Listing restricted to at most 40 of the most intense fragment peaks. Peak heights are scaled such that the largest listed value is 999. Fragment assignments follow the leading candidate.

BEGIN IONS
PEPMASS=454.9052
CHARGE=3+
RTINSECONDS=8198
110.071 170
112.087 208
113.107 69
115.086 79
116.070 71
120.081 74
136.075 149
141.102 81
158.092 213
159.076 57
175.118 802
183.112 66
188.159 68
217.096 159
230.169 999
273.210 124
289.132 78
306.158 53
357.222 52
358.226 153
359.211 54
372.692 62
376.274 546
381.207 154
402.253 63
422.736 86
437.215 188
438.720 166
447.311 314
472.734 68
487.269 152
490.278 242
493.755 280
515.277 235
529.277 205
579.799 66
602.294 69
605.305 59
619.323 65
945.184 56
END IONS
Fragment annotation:
175.118	y(1)
306.158	y(2)
490.278	y(4)
605.305	y(5)
381.207	y(6) 2+
438.720	y(7) 2+
358.226	b(1)
487.269	b(2)
602.294	b(3)
437.215	b(5) 2+
472.734	b(6) 2+
529.277	b(7) 2+
158.092	y(1)-NH3
289.132	y(2)-NH3
372.692	y(6)-NH3 2+
112.087	imm(R-NH3)
230.169	whole tag
Likeliest peptide: [+229.1629]-QEDRDALMR
Reliability: 0.99
Modified residues: a TMT 6/10/11-plex tag on the N-terminus
Precursor error: +1.0 ppm
Protein: Magnesium transporter MgtE intracellular domain-containing protein (CHLRE_07g337582v5, A0A2K3DKC8)
Order not shown by the fragments: none

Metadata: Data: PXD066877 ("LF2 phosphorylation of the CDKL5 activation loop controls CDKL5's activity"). The biological source of the sample is Chlamydomonas reinhardtii. Sample details: method: TMT 6-plex, Q Exactive Plus. Protease used: trypsin. Note that fragmentation was by HCD.